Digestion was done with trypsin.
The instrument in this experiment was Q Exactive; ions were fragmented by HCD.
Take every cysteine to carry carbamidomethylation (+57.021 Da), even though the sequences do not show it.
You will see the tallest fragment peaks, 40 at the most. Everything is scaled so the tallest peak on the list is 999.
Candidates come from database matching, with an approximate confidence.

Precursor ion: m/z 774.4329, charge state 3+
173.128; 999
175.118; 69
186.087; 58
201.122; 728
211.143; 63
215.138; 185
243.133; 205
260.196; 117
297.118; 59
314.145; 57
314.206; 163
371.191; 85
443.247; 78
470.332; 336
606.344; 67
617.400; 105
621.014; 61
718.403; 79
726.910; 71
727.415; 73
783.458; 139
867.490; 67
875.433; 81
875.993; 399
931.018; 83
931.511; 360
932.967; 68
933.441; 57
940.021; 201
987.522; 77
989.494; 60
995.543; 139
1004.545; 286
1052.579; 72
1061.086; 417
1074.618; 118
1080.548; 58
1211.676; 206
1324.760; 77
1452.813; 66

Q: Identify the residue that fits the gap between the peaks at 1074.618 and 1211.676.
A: A difference of 137.058 is observed; it matches histidine (H), residue mass 137.059.

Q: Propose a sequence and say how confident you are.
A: TVLEQGQIQIHTENIFPIIK
ID confidence: very strong
Other possibilities: -

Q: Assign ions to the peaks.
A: 260.20 -> y2; 470.33 -> y4; 617.40 -> y5; 1074.62 -> y9; 1211.68 -> y10; 606.34 -> y10^2; 1324.76 -> y11; 1452.81 -> y12; 726.91 -> y12^2; 783.46 -> y13^2; 875.99 -> y15^2; 940.02 -> y16^2; 1004.55 -> y17^2; 1061.09 -> y18^2; 201.12 -> b2; 314.21 -> b3; 443.25 -> b4; 718.40 -> y12-NH3^2; 931.02 -> y16-H2O^2; 931.51 -> y16-NH3^2; 995.54 -> y17-H2O^2; 1052.58 -> y18-NH3^2; 173.13 -> a2; 186.09 -> internal-QG; 211.14 -> internal-PI; 215.14 -> internal-LE-CO; 243.13 -> internal-LE; 314.15 -> internal-QGQ; 371.19 -> internal-LEQ; 727.42 -> y12^2 M+1

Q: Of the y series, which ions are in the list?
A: y2, y4, y5, y9, y10, y11, y12, y13, y15, y16, y17 and y18.

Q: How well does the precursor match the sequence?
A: The calculated m/z equals 774.4336; accordingly, the error equals -1.0 ppm.